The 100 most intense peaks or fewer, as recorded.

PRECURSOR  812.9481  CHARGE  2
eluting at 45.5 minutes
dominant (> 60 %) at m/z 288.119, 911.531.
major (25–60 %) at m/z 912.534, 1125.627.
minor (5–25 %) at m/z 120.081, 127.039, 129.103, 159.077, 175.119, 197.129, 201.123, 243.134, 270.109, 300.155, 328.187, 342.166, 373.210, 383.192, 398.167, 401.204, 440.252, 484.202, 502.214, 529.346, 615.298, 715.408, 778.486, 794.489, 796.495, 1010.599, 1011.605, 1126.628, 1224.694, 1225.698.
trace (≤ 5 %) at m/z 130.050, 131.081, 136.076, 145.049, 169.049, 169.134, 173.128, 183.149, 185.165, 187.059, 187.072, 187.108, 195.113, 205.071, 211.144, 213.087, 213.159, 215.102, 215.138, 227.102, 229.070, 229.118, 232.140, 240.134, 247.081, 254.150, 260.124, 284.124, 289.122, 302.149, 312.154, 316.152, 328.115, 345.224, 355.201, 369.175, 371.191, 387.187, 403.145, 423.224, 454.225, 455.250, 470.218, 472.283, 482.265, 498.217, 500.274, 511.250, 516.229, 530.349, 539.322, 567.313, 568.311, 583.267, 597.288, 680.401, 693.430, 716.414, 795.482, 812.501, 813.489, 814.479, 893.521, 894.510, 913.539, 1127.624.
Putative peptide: TGEIVDVPVGEALLGR (confidence 99%)
PTMs: none
Explained intensity: 69%
Bond coverage: 11 of 15
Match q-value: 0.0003
Observed mass: 1623.882 Da
Residues the ladder does not order: T1-G2, P8-V9, G10-E11, A12-L13
Annotated peaks: 175.119 = y1 +R | 232.140 = y2 +G | 345.224 = y3 +L | 529.346 = y5 +AL | 715.408 = y7 +GE | 911.531 = y9 +PV | 1010.599 = y10 +V | 1125.627 = y11 +D | 1224.694 = y12 +V | 159.077 = b2 +TG | 288.119 = b3 +E | 401.204 = b4 +I | 500.274 = b5 +V | 615.298 = b6 +D | 893.521 = y9-H2O | 894.510 = y9-NH3 | 270.109 = b3-H2O | 383.192 = b4-H2O | 482.265 = b5-H2O | 597.288 = b6-H2O | 131.081 = a2 | 260.124 = a3 | 373.210 = a4 | 169.134 = VP-CO internal | 185.165 = IV-CO internal | 187.072 = GE internal | 187.108 = VD-CO internal | 197.129 = VP internal | 213.159 = IV internal | 215.102 = VD internal | 215.138 = EI-CO internal | 243.134 = EI internal | 254.150 = PVG internal | 300.155 = GEI internal | 312.154 = DVP internal | 328.187 = IVD internal | 371.191 = GEAL internal | 567.313 = PVGEAL internal | 289.122 = b3+i | 530.349 = y5+i | 716.414 = y7+i | 912.534 = y9+i | 913.539 = y9+2i | 1011.605 = y10+i | 1126.628 = y11+i | 1127.624 = y11+2i | 1225.698 = y12+i

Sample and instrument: Live conidia washed in ammonium bicarbonate, shaved with trypsin for 5 min, filtered and dried; secreted proteins purified by C4 SPE and digested. Nano-RSLC C18 reversed-phase, Q Exactive Plus/HF, positive mode, Top10 DDA with HCD. Sample details: organism: Alternaria alternata; material: resting conidia. The proteins underwent trypsin digestion.